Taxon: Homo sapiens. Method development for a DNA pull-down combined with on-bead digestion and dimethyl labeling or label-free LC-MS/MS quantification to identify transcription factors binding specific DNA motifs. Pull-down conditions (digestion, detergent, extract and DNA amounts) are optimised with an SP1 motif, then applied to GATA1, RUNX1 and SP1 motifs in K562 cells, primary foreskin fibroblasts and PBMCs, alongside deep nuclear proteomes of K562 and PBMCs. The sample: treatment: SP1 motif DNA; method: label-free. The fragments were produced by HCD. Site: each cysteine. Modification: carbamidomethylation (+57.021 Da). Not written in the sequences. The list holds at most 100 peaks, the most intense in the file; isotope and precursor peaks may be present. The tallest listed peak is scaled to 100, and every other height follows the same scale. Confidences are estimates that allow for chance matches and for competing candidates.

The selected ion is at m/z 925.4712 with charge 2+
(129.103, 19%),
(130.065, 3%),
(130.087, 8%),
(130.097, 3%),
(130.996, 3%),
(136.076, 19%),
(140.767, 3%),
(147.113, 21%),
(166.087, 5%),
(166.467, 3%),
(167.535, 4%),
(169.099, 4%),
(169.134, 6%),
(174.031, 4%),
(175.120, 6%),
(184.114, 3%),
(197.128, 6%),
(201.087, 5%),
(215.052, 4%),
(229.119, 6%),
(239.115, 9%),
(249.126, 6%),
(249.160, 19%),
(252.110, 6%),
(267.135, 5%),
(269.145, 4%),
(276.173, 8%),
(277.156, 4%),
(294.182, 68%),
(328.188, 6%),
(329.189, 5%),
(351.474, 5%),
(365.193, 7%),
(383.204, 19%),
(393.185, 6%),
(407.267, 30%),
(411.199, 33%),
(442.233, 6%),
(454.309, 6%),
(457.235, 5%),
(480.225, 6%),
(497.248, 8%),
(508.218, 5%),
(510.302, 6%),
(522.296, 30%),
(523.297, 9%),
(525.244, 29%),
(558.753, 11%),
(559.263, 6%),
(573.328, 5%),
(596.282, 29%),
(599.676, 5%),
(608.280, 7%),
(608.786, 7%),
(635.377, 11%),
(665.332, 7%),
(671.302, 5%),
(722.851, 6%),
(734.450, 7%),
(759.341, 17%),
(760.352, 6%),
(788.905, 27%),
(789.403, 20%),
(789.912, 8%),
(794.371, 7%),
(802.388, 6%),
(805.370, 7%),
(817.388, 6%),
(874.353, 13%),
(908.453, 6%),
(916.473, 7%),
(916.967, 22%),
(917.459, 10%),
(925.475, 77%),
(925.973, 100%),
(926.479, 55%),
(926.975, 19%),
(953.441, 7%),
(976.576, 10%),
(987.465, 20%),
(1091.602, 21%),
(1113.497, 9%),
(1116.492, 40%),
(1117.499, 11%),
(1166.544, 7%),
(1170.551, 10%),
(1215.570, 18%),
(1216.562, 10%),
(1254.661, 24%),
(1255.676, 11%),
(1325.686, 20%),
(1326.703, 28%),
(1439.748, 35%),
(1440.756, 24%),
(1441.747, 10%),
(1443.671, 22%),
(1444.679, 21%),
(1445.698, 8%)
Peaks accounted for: y1 147.113, y2 294.182, y3 407.267, y4 522.296, y5 635.377, y6 734.450, y8 976.576, y9 1091.602, y10 1254.661, y11 1325.686, y12 1439.748, y13(2+) 788.905, b4 411.199, b5 525.244, b6 596.282, b7 759.341, b9 987.465, b10 1116.492, b10(2+) 558.753, b11 1215.570, b11(2+) 608.280, b13 1443.671, y1-H2O 129.103, y1-NH3 130.087, y2-H2O 276.173, y2-NH3 277.156, b4-H2O 393.185, b5-NH3 508.218, a4 383.204, a5 497.248, parent-H2O(2+) 916.473, parent-NH3(2+) 916.967, parent(2+) 925.475, int(DL) 229.119, int(TH) 239.115, int(HN) 252.110, int(VID) 328.188, Y immonium 136.076, y4+i 523.297, b11(2+)+i 608.786, b7+i 760.352, y13(2+)+i 789.403, parent(2+)+i 925.973, parent(2+)+2i 926.479, parent(2+)+3i 926.975, b10+i 1117.499, y12+i 1440.756, b13+i 1444.679
Peptide matches: {"ATTHNAYDLEVIDIFK": "99%"}
Modified residues: none
Elemental formula: C84H128N20O27
Calculated monoisotopic mass: 1848.9258 Da
Error: +1.1 ppm
Explained intensity: 75%
Protein: Poly [ADP-ribose] polymerase 1 (PARP1, P09874)
Protein positions: 823-838
Taxon: Homo sapiens
Measured neutral mass: 1848.928 Da